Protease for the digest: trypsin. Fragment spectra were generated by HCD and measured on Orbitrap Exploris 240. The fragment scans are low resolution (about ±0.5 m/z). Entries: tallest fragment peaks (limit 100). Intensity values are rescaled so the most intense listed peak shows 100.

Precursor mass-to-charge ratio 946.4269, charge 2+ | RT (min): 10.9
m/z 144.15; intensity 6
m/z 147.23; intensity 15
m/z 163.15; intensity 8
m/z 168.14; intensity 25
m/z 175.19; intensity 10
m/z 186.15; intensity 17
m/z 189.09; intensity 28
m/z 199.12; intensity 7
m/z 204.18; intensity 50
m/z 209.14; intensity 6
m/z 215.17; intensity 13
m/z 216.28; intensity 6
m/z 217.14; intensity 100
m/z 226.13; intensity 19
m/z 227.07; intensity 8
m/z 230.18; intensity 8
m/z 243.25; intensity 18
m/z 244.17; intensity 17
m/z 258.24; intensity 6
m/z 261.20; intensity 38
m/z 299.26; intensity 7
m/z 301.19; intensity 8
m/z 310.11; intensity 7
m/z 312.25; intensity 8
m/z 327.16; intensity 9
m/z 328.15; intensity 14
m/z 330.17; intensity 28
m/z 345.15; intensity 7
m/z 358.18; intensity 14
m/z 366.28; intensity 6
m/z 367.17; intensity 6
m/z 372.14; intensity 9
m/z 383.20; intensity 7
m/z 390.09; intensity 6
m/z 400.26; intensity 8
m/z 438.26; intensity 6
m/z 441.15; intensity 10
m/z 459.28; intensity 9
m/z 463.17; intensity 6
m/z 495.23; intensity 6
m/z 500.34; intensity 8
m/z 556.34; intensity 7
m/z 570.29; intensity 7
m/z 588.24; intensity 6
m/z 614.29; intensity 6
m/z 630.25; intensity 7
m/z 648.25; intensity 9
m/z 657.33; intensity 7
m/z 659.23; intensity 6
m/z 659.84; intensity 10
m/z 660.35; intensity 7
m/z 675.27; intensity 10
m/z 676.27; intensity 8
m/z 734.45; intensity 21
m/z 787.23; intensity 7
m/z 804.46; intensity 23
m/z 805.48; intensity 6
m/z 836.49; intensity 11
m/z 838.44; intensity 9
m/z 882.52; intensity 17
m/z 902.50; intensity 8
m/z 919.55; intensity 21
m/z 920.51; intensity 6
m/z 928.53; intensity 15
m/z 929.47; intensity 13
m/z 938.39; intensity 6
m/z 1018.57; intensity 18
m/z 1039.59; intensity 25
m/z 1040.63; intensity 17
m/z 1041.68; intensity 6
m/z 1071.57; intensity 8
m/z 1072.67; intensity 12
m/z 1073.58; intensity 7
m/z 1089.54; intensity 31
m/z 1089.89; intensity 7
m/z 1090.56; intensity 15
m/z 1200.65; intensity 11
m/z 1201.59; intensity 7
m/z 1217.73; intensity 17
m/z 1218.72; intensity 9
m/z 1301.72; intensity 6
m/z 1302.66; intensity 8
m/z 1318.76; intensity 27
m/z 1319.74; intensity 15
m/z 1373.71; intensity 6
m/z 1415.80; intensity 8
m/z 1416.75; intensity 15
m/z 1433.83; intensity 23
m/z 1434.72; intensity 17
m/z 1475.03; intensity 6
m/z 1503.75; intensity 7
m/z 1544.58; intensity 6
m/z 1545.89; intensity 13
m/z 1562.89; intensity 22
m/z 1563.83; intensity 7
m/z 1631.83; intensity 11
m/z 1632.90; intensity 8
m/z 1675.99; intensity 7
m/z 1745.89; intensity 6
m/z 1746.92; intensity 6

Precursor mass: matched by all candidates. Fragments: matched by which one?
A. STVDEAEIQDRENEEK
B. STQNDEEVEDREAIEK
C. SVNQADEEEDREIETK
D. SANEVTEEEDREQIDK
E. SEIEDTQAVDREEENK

Best fit: E

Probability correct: 99%
Fragment annotation:
147.23: y1
189.09: a2
199.12: b2-18
217.14: b2
243.25: y2-18
261.20: y2
312.25: b3-18
330.17: b3
390.09: y3
441.15: b4-18
459.28: b4
556.34: b5-18
630.25: y5-18
648.25: y5
657.33: b6-18
659.84: y11(2+)
675.27: b6
804.46: y6
805.48: y6 M+1
838.44: y14(2+)
902.50: y7-17
919.55: y7
920.51: y7 M+1
1018.57: y8
1071.57: b10-17 or y9-18
1072.67: y9-17
1073.58: y9-17 M+1
1089.54: y9
1200.65: y10-17
1201.59: y10-17 M+1
1217.73: y10
1218.72: y10 M+1
1301.72: y11-17
1318.76: y11
1319.74: y11 M+1
1373.71: b12
1415.80: y12-18
1416.75: y12-17
1433.83: y12
1434.72: y12 M+1
1562.89: y13
1563.83: y13 M+1
1631.83: b14
1632.90: b14 M+1
1675.99: y14
1745.89: b15
1746.92: b15 M+1